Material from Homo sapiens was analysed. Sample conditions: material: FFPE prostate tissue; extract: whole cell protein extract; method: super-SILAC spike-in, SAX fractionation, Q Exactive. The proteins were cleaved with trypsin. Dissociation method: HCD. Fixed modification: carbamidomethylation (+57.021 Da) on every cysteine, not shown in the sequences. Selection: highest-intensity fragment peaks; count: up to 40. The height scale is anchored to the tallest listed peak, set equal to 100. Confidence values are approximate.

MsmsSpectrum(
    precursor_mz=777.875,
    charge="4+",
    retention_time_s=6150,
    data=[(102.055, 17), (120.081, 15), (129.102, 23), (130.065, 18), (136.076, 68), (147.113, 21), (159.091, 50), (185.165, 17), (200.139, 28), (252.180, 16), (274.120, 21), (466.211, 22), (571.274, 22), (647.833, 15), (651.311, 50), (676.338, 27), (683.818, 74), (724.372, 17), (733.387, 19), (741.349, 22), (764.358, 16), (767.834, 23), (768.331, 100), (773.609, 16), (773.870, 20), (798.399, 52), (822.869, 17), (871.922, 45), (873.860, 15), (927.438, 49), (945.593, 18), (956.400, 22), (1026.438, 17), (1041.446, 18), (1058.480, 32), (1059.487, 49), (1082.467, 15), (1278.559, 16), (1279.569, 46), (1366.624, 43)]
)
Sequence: RAKPEGALQNNDGLYDPDCDESGLFKAK
Match probability: 0.60
Also possible: something unlisted (0.40)
Neutral mass: 3107.471 Da
Identified fragments:
mz,ion
102.055,imm(E)
120.081,imm(F)
129.102,y1-H2O
136.076,imm(Y)
147.113,y1
200.139,y2-H2O
647.833,b12²⁺
676.338,b13²⁺
683.818,y12²⁺
724.372,b14-NH3²⁺
773.609,precursor-NH3⁴⁺
822.869,y14²⁺
871.922,b16²⁺
1366.624,y12